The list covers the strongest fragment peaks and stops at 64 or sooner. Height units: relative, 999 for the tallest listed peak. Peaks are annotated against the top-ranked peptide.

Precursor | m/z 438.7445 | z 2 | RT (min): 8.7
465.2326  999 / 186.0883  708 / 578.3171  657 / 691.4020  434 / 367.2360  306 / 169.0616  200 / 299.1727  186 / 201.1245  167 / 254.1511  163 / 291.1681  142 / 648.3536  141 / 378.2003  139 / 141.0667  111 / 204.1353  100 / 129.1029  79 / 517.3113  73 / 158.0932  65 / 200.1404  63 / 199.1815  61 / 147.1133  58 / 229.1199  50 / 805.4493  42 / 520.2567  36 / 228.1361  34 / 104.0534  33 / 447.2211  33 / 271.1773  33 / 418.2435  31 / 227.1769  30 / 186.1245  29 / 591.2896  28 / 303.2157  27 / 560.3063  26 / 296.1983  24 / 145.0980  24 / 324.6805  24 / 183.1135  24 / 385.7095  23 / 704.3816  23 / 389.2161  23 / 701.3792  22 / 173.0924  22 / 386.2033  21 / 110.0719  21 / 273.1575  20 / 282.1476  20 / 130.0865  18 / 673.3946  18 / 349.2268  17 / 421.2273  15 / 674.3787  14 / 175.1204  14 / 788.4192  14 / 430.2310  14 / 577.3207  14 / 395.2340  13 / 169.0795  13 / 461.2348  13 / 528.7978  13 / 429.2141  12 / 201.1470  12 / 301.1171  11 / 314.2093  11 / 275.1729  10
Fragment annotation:
465.2326,y5+
186.0883,b2+
578.3171,y6+
691.4020,y7+
169.0616,b2-NH3+
299.1727,b3+
201.1245,IS internal
291.1681,y3+
378.2003,y4+
204.1353,y2+
129.1029,y1-H2O+
158.0932,a2+
200.1404,NL-CO internal
199.1815,LI-CO internal
147.1133,y1+
805.4493,y8+
228.1361,NL internal
447.2211,y5-H2O+
271.1773,a3+
227.1769,LI internal
186.1245,y2-H2O+
560.3063,y6-H2O+
296.1983,LIS-H2O internal
183.1135,IS-H2O internal
273.1575,y3-H2O+
282.1476,b3-NH3+
130.0865,y1-NH3+
673.3946,y7-H2O+
674.3787,y7-NH3+
788.4192,y8-NH3+
430.2310,precursor-NH3++
395.2340,b4-NH3+
314.2093,LIS internal
Best hit: ANLISSSGK - confident, 99%
Formula: C36H65N11O14
Share of listed intensity explained: 77%
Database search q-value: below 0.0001
Protein match: nitrate reductase (quinone) (DEACI_1355, A0A8S0WF62)
Residues: 707-715
Stretches of unproven order: none

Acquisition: The sample analysed here came from Acididesulfobacillus acetoxydans. Conditions of this sample: strain: DSM 29876; material: cells; medium: anoxic basal medium with glycerol and yeast extract; time: mid-exponential phase; treatment: nitrate as electron acceptor (20 mM nitrate). Digestion was done with trypsin. Instrument used: Orbitrap Exploris 480. Fragmentation used: HCD.